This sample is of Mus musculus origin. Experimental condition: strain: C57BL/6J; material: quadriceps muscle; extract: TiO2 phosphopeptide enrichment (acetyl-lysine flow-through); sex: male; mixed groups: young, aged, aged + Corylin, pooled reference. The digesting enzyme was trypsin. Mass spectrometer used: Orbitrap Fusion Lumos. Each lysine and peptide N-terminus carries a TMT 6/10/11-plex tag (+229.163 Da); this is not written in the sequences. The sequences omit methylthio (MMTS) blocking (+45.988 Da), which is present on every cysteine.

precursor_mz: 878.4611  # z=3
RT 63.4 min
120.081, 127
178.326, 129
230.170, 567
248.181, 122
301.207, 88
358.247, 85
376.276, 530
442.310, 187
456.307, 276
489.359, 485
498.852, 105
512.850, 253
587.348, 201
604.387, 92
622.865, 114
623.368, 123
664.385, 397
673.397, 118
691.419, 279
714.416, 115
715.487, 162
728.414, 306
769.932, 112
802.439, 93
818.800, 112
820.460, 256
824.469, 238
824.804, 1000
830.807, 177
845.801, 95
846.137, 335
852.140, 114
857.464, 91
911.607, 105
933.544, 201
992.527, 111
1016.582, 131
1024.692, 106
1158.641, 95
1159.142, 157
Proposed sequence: AGKPVICAT[+79.9663]QMLESMIK
Probability: 0.70
Close rivals: AGKPVICATQMLES[+79.9663]MIK (confidence 0.15)
The doubt is over which residue is modified.
Organism: Mus musculus
Measured neutral mass: 2632.361 Da
Matched peaks for the first candidate: 230.170 is cleaved tag, 376.276 is y(1), 489.359 is y(2), 664.385 is b(9)-98^2, 728.414 is b(10)-98^2, 456.307 is b(5)^2, 512.850 is b(6)^2, 587.348 is b(7)^2, 715.487 is b(3), 623.368 is b(8)^2 isotope, 622.865 is b(8)^2, 1024.692 is b(6), 911.607 is b(5), 845.801 is prec-98^3, 301.207 is b(1), 358.247 is b(3)^2